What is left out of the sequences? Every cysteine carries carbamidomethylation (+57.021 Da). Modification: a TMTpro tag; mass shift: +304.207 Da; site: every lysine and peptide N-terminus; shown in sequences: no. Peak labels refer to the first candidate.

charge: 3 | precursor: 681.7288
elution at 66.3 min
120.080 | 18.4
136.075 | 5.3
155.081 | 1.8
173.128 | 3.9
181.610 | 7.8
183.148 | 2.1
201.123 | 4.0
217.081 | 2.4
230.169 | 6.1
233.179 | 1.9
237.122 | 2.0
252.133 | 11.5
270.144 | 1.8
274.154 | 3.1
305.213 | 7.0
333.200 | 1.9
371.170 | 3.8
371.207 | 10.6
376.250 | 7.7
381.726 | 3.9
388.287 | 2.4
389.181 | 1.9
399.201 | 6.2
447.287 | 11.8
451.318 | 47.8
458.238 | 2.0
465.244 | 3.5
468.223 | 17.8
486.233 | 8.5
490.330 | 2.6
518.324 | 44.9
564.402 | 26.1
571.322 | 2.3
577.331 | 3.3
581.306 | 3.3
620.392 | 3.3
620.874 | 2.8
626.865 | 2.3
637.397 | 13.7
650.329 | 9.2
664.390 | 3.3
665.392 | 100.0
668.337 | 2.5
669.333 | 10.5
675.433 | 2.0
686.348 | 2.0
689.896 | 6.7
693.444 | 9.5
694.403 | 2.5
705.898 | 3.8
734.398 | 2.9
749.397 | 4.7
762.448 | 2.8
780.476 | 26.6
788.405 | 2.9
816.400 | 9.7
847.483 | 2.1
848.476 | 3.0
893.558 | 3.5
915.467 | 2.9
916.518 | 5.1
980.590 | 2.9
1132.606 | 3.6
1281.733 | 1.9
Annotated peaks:
mz,ion
451.318,y1 +K
564.402,y2 +I
693.444,y3 +E
780.476,y4 +S
893.558,y5 +I
980.590,y6 +S
1281.733,y9 +PGF
689.896,y10^2 +P
376.250,b1 +A
447.287,b2 +A
518.324,b3 +A
665.392,b4 +F
762.448,b5 +P
916.518,b7 +PG
675.433,y3-H2O
1132.606,b9-H2O
490.330,a3
637.397,a4
155.081,int PG
173.128,int SI-CO
201.123,int SI
217.081,int SE
252.133,int PPG
389.181,int PGFS
399.201,int FPPG
486.233,int PPGFS
120.080,imm F
305.213,cleaved tag
ID: AAAFPPGFSISEIK
Confidence in the match: 0.99
Modifications: only the fixed ones
Calculated monoisotopic mass: 2042.1698 Da
Cleavages seen: 12 of 13
From protein: Ribosome production factor 1 (RPF1, Q9H9Y2)
Residues: 45-58
Protein's organism: Homo sapiens
Observed mass: 2042.165 Da

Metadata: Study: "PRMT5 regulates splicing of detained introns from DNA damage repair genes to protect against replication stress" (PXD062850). The sample analysed here came from Homo sapiens. Sample conditions: material: Merkel cell carcinoma cells. The peptides result from digestion with trypsin. The peptide ions were fragmented by HCD; the mass spectrometer was Orbitrap Eclipse.